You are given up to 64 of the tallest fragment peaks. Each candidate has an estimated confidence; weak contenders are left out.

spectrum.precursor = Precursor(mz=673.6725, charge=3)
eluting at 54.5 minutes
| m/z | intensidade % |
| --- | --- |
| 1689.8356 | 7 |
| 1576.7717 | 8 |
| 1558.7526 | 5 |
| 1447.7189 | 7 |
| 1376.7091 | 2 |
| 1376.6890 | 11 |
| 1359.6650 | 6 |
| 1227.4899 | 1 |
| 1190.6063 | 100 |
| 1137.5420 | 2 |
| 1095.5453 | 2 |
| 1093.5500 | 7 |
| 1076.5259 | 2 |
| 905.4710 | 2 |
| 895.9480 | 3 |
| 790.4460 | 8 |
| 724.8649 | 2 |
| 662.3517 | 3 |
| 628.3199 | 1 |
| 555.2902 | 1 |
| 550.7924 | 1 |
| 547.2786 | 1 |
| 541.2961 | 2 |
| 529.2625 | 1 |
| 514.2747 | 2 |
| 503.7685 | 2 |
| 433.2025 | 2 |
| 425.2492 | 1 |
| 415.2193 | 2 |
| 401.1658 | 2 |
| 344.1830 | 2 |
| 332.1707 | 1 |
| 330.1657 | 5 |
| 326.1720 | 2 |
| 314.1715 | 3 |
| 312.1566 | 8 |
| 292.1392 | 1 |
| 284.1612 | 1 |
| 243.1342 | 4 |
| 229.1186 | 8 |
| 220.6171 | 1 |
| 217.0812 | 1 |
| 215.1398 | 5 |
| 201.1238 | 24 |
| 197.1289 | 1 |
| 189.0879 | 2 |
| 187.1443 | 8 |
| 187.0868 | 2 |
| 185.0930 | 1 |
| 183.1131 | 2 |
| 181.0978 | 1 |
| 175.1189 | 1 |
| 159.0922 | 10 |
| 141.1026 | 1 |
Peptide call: DLTLEAWPSTDKTKREE - 0.99
Elemental formula: C87H139N23O32
Calculated mass: 2017.9956 Da
Explained intensity: 90%
Bond coverage: 12 of 16
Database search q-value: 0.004
Source protein: Amelogenin, X isoform (AMELX, Q99217)
Measured neutral mass: 2017.996 Da
Assignments: 159.0922: W immonium, 185.0930: int. PS, 187.1443: int. LT-CO, 189.0879: int. ST, 197.1289: int. LT-H2O, 201.1238: a2, 215.1398: int. LT, 217.0812: int. TD, 229.1186: b2, 243.1342: int. LE, 312.1566: b3-H2O, 314.1715: int. LEA, 326.1720: int. TLE-H2O, 330.1657: b3, 344.1830: int. TLE, 401.1658: int. PSTD, 415.2193: int. TLEA, 433.2025: y3, 503.7685: y8 2+, 529.2625: int. PSTDK, 547.2786: y9 2+, 662.3517: y5, 790.4460: y6, 895.9480: y15 2+, 905.4710: y7, 1076.5259: y9-NH3, 1093.5500: y9, 1190.6063: y10, 1359.6650: y11-NH3, 1376.6890: y11, 1447.7189: y12, 1558.7526: y13-H2O, 1576.7717: y13, 1689.8356: y14

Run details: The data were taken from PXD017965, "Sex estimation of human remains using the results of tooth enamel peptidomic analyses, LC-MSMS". The sample was sourced from Homo sapiens. The study tests whether LC-MS/MS peptidomics of tooth enamel can estimate the sex of human remains by detecting X- and Y-chromosome amelogenin peptides. Teeth from 23 individuals of different archaeological age, preservation state and tooth generation (deciduous and permanent) were acid-etched and analysed. Two teeth were etched three times in succession; the others were etched once. Sample details: material: tooth enamel (archaeological remains). The peptides under study were measured in the absence of a protease digestion step. Instrument | Q Exactive.